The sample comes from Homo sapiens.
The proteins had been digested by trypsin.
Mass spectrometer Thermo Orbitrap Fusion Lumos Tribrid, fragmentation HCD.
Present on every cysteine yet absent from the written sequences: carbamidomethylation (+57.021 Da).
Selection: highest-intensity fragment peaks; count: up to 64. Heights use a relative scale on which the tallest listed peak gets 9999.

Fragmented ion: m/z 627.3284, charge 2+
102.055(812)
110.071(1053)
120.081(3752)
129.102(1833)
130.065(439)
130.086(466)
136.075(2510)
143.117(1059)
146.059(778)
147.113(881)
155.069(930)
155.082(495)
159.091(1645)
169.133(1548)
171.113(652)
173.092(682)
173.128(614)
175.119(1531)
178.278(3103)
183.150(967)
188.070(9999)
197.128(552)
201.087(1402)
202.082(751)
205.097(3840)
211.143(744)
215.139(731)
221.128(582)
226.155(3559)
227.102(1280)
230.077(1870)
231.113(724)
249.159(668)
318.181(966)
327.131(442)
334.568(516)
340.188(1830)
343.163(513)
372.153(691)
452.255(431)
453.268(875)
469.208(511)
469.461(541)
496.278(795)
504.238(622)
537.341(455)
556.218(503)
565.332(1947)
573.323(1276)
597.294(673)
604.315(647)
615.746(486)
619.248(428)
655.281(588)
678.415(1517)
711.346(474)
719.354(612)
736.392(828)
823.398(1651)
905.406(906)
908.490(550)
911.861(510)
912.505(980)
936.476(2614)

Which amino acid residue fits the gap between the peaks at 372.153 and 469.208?
Spacing 97.055 -> proline (P), residue mass 97.053.

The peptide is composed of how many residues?
11 residues.

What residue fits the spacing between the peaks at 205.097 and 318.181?
For a gap of 113.084, the match is leucine or isoleucine (L/I), with residue mass 113.084.

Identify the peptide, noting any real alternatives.
AEGNPKPEIIW [99%]

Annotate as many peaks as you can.
102.055 immonium E | 159.091 immonium W | 173.092 a2 | 201.087 b2 | 205.097 y1 | 318.181 y2 | 372.153 b4 | 469.208 b5 | 597.294 b6 | 823.398 b8 | 936.476 b9

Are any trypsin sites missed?
Count: 0.

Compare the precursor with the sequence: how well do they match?
That is an error of -2.3 ppm, since the calculated m/z is 627.3299.